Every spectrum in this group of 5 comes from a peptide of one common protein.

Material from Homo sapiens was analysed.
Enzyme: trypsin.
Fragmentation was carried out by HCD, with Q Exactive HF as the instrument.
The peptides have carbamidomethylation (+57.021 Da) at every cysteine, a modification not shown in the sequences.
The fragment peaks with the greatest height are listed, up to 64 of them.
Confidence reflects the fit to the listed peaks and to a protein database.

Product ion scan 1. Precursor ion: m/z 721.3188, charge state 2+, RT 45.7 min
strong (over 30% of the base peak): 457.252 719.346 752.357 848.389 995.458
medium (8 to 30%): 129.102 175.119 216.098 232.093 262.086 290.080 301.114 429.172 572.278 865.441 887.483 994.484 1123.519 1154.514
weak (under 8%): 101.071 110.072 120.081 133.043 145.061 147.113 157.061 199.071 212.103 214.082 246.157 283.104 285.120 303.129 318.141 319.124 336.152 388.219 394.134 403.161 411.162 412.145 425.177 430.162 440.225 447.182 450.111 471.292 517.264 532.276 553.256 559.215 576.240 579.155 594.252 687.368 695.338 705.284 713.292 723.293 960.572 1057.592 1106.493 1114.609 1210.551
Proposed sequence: SGSSQFEFDPNAR
Probability correct: 0.99
Matched peaks: 457.252 y4; 995.458 y8; 848.389 y7; 719.346 y6; 572.278 y5; 216.098 int SQ; 232.093 b3; 301.114 b4-H2O; 175.119 y1; 429.172 b5-H2O; 1123.519 y9; 447.182 b5; 145.061 b2; 214.082 b3-H2O; 120.081 imm. F; 101.071 imm. Q; 212.103 int PN; 553.256 y9-H2O++; 1106.493 y9-NH3; 594.252 b6; 576.240 b6-H2O; 285.120 int SSQ-H2O; 440.225 y4-NH3; 319.124 b4; 1210.551 y10; 303.129 int SSQ; 705.284 b7-H2O; 246.157 y2; 723.293 b7; 430.162 b5-NH3

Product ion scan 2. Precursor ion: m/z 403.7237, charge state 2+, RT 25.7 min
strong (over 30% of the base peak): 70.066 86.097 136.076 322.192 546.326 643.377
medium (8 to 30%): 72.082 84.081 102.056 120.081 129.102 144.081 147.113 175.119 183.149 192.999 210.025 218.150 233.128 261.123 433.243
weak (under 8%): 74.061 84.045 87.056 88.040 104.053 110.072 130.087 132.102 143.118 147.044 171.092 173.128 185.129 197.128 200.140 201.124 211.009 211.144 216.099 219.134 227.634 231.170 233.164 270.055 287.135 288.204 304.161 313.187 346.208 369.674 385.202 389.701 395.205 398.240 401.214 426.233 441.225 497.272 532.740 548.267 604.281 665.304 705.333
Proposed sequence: YPLSGAAK
Probability correct: 0.99
Matched peaks: 322.192 y7++; 136.076 imm. Y; 70.066 imm. P; 86.097 imm. L/I; 546.326 y6; 643.377 y7; 433.243 y5; 129.102 y1-H2O; 233.128 a2; 183.149 int PL-CO; 84.081 imm. K-NH3; 147.113 y1; 261.123 b2; 218.150 y2; 211.144 int PL; 201.124 y2-NH3; 130.087 y1-NH3; 346.208 y4; 313.187 y7-H2O++; 287.135 int SGAA; 426.233 int PLSGA; 216.099 int SGA; 200.140 y2-H2O; 497.272 int PLSGAA

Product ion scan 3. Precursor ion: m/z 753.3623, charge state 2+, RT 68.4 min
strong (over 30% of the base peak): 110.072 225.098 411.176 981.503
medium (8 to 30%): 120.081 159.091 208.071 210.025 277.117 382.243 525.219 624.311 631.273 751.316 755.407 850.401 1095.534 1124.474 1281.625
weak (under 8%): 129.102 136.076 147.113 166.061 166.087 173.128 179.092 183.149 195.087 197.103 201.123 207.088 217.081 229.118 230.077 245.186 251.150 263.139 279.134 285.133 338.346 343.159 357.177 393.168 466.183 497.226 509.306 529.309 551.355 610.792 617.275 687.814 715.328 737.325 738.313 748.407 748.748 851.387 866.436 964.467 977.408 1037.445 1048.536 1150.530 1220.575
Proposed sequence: SHWNPEPEFHLI
Probability correct: 0.99
Matched peaks: 225.098 b2; 110.072 imm. H; 411.176 b3; 981.503 y8; 631.273 b10++; 525.219 b4; 755.407 y6; 1281.625 y10; 1124.474 b9; 120.081 imm. F; 382.243 y3; 1095.534 y9; 159.091 imm. W; 624.311 int PEFHL; 277.117 int EF; 751.316 b6; 197.103 a2; 687.814 b11++; 737.325 int PEPEFH; 529.309 y4; 497.226 a4; 977.408 b8; 285.133 int FH; 245.186 y2; 251.150 int HL; 393.168 b3-H2O; 207.088 b2-H2O; 866.436 y7-H2O

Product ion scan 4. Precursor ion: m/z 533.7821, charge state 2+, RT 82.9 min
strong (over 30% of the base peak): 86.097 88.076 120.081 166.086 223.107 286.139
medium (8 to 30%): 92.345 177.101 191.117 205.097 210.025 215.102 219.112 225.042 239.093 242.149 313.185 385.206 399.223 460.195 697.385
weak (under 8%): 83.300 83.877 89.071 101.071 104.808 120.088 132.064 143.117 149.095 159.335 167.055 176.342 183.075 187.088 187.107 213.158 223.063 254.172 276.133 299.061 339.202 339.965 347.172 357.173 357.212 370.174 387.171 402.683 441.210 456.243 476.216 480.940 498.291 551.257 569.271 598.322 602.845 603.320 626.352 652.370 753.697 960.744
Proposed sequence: VDAVLQAFGF
Probability correct: 0.99
Matched peaks: 120.081 imm. F; 166.086 y1; 223.107 y2; 86.097 imm. L/I; 286.139 b3; 215.102 b2; 219.112 int AF; 191.117 int AF-CO; 399.223 int DAVL; 242.149 int LQ; 385.206 b4; 205.097 y2-H2O; 697.385 b7; 313.185 int LQA; 357.212 a4; 370.174 y3; 347.172 int QAF; 498.291 b5; 441.210 y4; 187.107 a2; 626.352 b6; 101.071 imm. Q; 276.133 int AFG; 569.271 y5; 213.158 int VL

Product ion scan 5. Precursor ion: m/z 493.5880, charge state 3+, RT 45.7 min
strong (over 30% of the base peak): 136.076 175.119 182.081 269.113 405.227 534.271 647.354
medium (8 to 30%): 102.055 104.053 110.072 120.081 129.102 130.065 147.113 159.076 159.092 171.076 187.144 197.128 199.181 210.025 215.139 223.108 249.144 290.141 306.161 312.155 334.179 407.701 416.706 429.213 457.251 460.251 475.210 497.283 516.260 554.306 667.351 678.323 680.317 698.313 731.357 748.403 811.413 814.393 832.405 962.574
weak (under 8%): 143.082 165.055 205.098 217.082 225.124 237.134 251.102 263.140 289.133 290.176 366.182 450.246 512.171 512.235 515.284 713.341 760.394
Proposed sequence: TGKLDTDTLEVMR
Probability correct: 0.99
Matched peaks: 534.271 y4; 405.227 y3; 175.119 y1; 647.354 y5; 832.405 b8; 731.357 b7; 814.393 b8-H2O; 306.161 y2; 102.055 imm. E; 416.706 b8++; 748.403 y6; 159.076 b2; 516.260 y4-H2O; 104.053 imm. M; 407.701 b8-H2O++; 289.133 y2-NH3; 366.182 b7++; 713.341 b7-H2O; 515.284 b5

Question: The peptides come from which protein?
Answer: Stromelysin-2 (MMP10, P09238).

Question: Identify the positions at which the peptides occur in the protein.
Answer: YPLSGAAK (18-25), TGKLDTDTLEVMR (75-87), SHWNPEPEFHLI (317-328), VDAVLQAFGF (436-445), SGSSQFEFDPNAR (450-462).

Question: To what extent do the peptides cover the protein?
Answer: The covered part amounts to 56 of 476 residues (12%).